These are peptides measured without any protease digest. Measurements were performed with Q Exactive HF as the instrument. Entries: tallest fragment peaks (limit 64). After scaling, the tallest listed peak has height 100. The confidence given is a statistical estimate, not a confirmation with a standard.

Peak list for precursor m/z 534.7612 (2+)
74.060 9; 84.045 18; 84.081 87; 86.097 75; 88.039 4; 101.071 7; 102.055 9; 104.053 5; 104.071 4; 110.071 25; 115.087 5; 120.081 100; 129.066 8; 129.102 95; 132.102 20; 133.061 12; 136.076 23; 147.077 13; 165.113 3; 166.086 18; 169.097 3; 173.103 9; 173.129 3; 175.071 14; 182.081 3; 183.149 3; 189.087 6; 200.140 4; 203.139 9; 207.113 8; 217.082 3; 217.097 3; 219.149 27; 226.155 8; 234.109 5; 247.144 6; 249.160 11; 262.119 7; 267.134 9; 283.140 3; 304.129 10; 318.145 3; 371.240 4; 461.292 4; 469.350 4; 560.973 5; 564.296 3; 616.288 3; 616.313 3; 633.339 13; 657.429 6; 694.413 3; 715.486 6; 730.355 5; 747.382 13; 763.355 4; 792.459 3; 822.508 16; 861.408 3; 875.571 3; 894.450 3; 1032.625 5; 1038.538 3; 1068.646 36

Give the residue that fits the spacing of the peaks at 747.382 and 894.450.
For a gap of 147.068, the match is phenylalanine (F), with residue mass 147.068.

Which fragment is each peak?
- 132.102: y1
- 203.139: y2
- 633.339: y6
- 747.382: y7
- 894.450: y8
- 175.071: b2
- 616.313: y6-NH3
- 730.355: y7-NH3
- 304.129: b3-H2O
- 147.077: a2
- 84.081: imm(K-NH3)
- 86.097: imm(L/I)
- 104.053: imm(M)
- 120.081: imm(F)

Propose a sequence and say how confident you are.
SSFNGKMNAL
Certainty: 0.99
Could also be: -

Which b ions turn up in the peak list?
b2.

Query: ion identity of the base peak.
What appears at m/z 120.081 is imm(F), namely the immonium ion of phenylalanine.

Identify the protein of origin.
Ubiquitin carboxyl-terminal hydrolase 9X (USP9X, Q93008, Homo sapiens), residues 346 to 355 (other genes whose proteins hold it: 1).